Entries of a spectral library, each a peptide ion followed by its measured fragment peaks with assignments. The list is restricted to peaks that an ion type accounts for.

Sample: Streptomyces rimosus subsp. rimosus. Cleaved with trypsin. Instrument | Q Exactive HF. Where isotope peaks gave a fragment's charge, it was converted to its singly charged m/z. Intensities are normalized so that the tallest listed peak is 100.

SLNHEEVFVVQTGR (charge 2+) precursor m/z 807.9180
173.129 -- 16 [a2]
175.120 -- 12 [y1]
201.124 -- 8 [b2]
232.142 -- 6 [y2]
252.112 -- 10 [internal-NH]
267.109 -- 8 [internal-HE]
333.187 -- 9 [y3]
424.232 -- 20 [a4]
452.225 -- 18 [b4]
461.248 -- 12 [y4]
560.317 -- 21 [y5]
581.271 -- 20 [b5]
650.838 -- 31 [y11(2+)]
659.388 -- 13 [y6]
707.858 -- 11 [y12(2+)]
710.306 -- 14 [b6]
798.915 -- 6 [prec-H2O(2+)]
905.524 -- 29 [y8]
956.457 -- 7 [b8]
1034.565 -- 68 [y9]
1145.593 -- 7 [y10-H2O]
1163.609 -- 76 [y10]
1300.676 -- 10 [y11]
1397.684 -- 9 [y12-NH3]
1414.703 -- 7 [y12]
1614.829 -- 100 [prec]
Confidence in the match: confident

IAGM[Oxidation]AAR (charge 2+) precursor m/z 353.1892
86.097 -- 100 [imm L/I]
112.087 -- 3 [imm R-NH3]
157.134 -- 20 [a2]
158.093 -- 2 [y1-NH3]
175.120 -- 13 [y1]
185.129 -- 9 [b2]
229.130 -- 4 [y2-NH3]
246.156 -- 2 [y2]
317.194 -- 4 [y3]
400.232 -- 1 [y4-CH4SO]
457.253 -- 28 [y5-CH4SO]
521.251 -- 15 [y5]
528.291 -- 28 [y6-CH4SO]
592.290 -- 15 [y6]
Confidence in the match: confident